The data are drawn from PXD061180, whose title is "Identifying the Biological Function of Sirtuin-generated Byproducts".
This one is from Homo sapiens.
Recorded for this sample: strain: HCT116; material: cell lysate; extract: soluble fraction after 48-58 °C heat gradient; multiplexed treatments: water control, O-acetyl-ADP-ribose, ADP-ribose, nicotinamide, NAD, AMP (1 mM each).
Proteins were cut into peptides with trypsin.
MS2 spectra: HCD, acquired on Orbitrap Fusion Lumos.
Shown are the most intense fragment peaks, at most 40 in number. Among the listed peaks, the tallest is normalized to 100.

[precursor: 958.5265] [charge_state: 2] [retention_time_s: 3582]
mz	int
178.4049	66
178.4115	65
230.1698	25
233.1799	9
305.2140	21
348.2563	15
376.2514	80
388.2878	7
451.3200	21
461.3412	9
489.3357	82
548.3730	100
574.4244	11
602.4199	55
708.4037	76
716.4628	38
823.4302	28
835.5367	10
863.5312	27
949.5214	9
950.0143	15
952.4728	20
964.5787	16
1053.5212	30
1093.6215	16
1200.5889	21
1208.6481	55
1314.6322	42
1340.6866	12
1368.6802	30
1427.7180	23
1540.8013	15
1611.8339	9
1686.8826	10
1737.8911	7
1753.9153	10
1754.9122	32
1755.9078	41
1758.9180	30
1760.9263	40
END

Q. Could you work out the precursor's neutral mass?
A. Multiplying (m/z − 1.00728) by 2 gives a neutral mass of 1915.038 Da.

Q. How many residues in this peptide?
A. Its length is 11 residues.

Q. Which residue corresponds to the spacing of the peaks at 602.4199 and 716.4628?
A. Gap of 114.0429 observed, consistent with residue mass 114.0429 for asparagine (N).

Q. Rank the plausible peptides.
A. {"[TMTpro]-ALINFTEDC[Carbamidomethyl]PK[TMTpro]": "99%"}

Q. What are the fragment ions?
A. 305.2140 [tag ion], 348.2563 [a(1)], 376.2514 [b(1)], 451.3200 [y(1)], 461.3412 [a(2)], 489.3357 [b(2)], 548.3730 [y(2)], 574.4244 [a(3)], 602.4199 [b(3)], 708.4037 [y(3)], 716.4628 [b(4)], 823.4302 [y(4)], 835.5367 [a(5)], 863.5312 [b(5)], 949.5214 [p-H2O^2], 950.0143 [p-NH3^2], 952.4728 [y(5)], 964.5787 [b(6)], 1053.5212 [y(6)], 1093.6215 [b(7)], 1200.5889 [y(7)], 1208.6481 [b(8)], 1314.6322 [y(8)], 1340.6866 [a(9)], 1368.6802 [b(9)], 1427.7180 [y(9)], 1540.8013 [y(10)]

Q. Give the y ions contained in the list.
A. y1, y2, y3, y4, y5, y6, y7, y8, y9 and y10.

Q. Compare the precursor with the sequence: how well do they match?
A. The calculated m/z comes out at 958.5258, for an error of +0.7 ppm.

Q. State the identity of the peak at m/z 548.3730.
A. The m/z 548.3730 peak is y(2), meaning the last 2 residues (PK), charge 1+.

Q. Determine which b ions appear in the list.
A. b1, b2, b3, b4, b5, b6, b7, b8 and b9.